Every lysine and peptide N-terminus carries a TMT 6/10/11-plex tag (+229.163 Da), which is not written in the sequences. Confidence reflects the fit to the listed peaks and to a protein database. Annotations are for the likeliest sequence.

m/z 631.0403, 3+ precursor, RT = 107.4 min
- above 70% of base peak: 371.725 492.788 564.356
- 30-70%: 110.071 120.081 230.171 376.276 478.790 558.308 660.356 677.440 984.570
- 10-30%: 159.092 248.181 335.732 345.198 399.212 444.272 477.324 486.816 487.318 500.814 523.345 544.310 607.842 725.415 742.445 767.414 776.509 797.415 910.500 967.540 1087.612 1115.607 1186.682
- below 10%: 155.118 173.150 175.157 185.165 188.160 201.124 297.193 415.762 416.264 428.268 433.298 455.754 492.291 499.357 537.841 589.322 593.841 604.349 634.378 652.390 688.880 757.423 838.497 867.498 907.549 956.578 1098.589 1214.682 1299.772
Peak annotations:
201.124 internal LS
230.171 whole tag
371.725 b4²⁺
376.276 y1
428.268 b5²⁺
477.324 y2
492.788 b6²⁺
499.357 b2
558.308 b7²⁺
564.356 y3
607.842 b8²⁺
677.440 y4
725.415 b4-NH3
742.445 b4
776.509 y5
838.497 b5-NH3
907.549 y6
956.578 a6
967.540 b6-NH3
984.570 b6
1087.612 a7
1098.589 b7-NH3
1115.607 b7
1186.682 a8
1214.682 b8
Likeliest peptide: LRQDLEMVLSTK
Confidence in the match: firm, 99%
Runners-up: none
Modified residues: only the fixed ones
Elemental formula: C77[13C]8H149N19[15N]2O24S
Error: -1.2 ppm
Explained intensity: 55%
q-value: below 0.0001
Order not fixed by the main ion series: L1-R2, Q3-D4

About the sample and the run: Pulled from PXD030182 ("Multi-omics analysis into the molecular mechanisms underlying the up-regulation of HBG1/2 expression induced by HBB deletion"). The sample comes from Homo sapiens. Cleavage enzyme: trypsin. Measured on LTQ Orbitrap (HCD).